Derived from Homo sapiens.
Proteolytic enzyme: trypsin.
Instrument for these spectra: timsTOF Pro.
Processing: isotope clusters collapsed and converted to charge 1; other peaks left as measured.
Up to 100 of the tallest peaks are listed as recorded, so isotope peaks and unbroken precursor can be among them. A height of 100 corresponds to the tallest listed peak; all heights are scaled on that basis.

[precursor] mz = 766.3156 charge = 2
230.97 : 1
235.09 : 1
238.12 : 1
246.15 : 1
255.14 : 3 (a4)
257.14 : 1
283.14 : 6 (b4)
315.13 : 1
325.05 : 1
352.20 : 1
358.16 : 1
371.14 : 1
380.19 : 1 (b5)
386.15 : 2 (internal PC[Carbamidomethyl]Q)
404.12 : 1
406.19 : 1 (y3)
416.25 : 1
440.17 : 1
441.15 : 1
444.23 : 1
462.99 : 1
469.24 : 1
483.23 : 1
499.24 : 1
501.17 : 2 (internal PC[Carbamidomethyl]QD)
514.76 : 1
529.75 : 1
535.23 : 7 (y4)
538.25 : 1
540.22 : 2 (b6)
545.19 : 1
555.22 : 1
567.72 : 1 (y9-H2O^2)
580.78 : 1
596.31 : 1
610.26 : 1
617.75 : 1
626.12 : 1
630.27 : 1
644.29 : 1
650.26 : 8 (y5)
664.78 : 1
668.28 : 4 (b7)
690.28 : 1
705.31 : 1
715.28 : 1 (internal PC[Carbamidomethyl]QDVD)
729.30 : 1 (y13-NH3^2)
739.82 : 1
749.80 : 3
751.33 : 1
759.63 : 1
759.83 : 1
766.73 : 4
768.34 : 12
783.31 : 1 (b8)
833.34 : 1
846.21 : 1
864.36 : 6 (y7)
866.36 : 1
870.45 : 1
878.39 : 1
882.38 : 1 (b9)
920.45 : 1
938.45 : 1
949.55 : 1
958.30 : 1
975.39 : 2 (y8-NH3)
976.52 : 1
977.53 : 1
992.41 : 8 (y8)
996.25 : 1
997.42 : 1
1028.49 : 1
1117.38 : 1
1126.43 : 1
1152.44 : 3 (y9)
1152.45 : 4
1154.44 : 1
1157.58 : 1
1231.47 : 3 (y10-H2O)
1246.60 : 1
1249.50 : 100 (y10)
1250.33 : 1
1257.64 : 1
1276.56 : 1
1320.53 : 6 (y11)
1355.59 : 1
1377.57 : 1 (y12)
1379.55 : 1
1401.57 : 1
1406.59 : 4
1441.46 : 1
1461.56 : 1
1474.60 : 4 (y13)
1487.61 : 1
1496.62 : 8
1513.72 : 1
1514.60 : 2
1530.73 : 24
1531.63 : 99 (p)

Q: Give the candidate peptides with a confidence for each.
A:
* GPGAPC[Carbamidomethyl]QDVDEC[Carbamidomethyl]AR - 99%

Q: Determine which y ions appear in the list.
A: y3, y4, y5, y7, y8, y9, y10, y11, y12 and y13.

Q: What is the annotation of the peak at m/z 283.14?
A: The ion observed at m/z 283.14 is b4. It represents the first 4 residues (GPGA), charge 1+.

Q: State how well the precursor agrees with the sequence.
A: The expected m/z is 766.3168, making the error -1.6 ppm.

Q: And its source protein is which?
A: Latent-transforming growth factor beta-binding protein 4 (LTBP4, Q8N2S1), residues 745 to 758.